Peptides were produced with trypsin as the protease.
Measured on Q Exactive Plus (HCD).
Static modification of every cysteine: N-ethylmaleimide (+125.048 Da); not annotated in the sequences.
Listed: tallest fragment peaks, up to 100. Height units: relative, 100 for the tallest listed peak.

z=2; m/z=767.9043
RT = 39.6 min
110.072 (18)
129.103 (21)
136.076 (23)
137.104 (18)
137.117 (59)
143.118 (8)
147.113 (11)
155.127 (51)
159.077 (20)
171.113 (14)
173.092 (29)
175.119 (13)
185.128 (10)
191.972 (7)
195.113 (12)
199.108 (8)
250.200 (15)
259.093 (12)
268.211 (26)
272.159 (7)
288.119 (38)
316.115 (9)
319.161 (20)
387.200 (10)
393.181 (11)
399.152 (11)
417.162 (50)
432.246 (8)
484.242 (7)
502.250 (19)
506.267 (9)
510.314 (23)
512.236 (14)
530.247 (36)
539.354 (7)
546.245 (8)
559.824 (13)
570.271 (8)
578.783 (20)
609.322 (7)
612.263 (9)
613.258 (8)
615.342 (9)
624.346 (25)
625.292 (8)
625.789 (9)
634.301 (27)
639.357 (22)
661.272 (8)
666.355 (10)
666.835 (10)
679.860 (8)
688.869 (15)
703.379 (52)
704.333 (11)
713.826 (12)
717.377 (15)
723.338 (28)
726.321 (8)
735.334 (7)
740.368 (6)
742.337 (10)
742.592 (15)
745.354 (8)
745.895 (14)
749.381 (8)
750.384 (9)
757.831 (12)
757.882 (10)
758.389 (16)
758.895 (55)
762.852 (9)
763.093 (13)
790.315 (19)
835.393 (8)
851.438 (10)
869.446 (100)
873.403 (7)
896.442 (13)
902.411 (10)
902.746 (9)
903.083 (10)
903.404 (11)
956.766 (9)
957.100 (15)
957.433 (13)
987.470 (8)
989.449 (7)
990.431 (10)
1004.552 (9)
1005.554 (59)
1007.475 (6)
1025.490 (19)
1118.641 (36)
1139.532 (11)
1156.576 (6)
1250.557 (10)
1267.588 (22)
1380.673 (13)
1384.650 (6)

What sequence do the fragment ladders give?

The precursor appears at m/z 767.9043 with charge 2+; its neutral mass is 1533.794 Da.

Reading from the C-terminal end, the y series starts at water plus a proton (19.018):
y1 155.127: +136.109 = K(+8.01)
y2 268.211: +113.084 = L/I
y4 510.314: +242.103 = maybe N + Q; order not shown
y5 639.357: +129.043 = E
y7 869.446: +230.089 = maybe E + T, or M + V; order not shown
y8 1005.554: +136.108 = K(+8.01)
y9 1118.641: +113.087 = L/I
Taking the last y ion from MH+ leaves 416.16 = a gap of unknown composition

b ions in order from the N-terminus, measured from a proton (1.007):
b2 159.077: +158.070 = maybe A + S, or G + T; order not shown
b3 288.119: +129.042 = E
b4 417.162: +129.043 = E
b5 530.247: +113.085 = L/I
b6 666.355: +136.108 = K(+8.01)
b8 896.442: +230.087 = maybe E + T; order not shown
b9 1025.490: +129.048 = E
b10 1139.532: +114.042 = N
b11 1267.588: +128.056 = Q
b12 1380.673: +113.085 = L/I
From the last b ion up to MH+ less water: 136.12 = K(+8.01)

The steps fix [gap 158.070]EELK(+8)[gap 230.087]ENQLK(+8), where a mass stands for residues that they leave open. Any L could be I.

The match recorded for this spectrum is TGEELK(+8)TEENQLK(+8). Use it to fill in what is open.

Gap 158.070 -> TG (158.069)
Gap 230.087 -> TE (230.090)
Its calculated mass is 1533.786 Da, and the precursor gives 1533.794.

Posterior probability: 0.99
Matched peaks:
- 137.117: y(1)-H2O
- 155.127: y(1)
- 159.077: b(2)
- 250.200: y(2)-H2O
- 259.093: internal EE
- 268.211: y(2)
- 288.119: b(3)
- 316.115: internal GEE
- 399.152: b(4)-H2O
- 417.162: b(4)
- 502.250: a(5)
- 510.314: y(4)
- 512.236: b(5)-H2O
- 530.247: b(5)
- 559.824: y(9)++
- 570.271: b(10)++
- 615.342: y(10)-H2O++
- 624.346: y(10)++
- 625.292: b(11)-H2O++
- 625.789: b(11)-NH3++
- 634.301: b(11)++
- 639.357: y(5)
- 666.355: b(6)
- 679.860: y(11)-H2O++
- 688.869: y(11)++
- 717.377: y(12)++
- 750.384: b(7)-NH3
- 758.895: precursor-H2O++
- 851.438: y(7)-H2O
- 869.446: y(7)
- 896.442: b(8)
- 1005.554: y(8)
- 1007.475: b(9)-H2O
- 1025.490: b(9)
- 1118.641: y(9)
- 1139.532: b(10)
- 1250.557: b(11)-NH3
- 1267.588: b(11)
- 1380.673: b(12)